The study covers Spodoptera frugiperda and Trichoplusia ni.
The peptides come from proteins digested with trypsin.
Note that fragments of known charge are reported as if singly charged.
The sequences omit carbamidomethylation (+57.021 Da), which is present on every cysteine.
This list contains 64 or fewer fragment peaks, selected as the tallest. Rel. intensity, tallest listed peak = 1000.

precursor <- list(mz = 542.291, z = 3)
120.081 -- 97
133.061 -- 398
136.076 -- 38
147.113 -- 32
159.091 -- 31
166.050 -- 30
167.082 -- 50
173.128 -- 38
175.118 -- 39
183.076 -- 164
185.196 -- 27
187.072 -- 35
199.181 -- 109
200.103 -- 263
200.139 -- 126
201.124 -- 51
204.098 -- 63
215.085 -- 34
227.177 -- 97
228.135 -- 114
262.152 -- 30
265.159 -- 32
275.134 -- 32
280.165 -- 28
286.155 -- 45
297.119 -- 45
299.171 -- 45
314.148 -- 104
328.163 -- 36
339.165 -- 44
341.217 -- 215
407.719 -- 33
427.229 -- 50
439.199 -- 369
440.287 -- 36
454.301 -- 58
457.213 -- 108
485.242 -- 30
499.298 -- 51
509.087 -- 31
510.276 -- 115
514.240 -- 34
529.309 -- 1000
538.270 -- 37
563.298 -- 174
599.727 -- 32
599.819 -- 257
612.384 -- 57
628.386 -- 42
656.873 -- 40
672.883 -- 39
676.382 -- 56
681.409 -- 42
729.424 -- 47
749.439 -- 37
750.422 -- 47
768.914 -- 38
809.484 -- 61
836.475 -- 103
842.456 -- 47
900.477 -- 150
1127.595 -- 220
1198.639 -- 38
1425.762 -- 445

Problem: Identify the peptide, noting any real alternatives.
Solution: AQNLANLSHIGM[Oxidation]LAR (0.99)

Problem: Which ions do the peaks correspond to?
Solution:
1425.762 → y13
200.103 → b2
599.819 → y11++
1127.595 → y10
563.298 → y5
183.076 → b2-NH3
900.477 → y8
314.148 → b3
836.475 → y8-CH4SO
612.384 → y6-CH4SO
676.382 → y6
499.298 → y5-CH4SO
427.229 → b4
297.119 → b3-NH3
286.155 → a3
299.171 → NLA internal
175.118 → y1
1198.639 → y11
768.914 → y14-NH3++
749.439 → y7-CH4SO

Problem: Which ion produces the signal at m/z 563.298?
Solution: m/z 563.298 is assigned as y5, that is, the last 5 residues (GMLAR), charge 1+.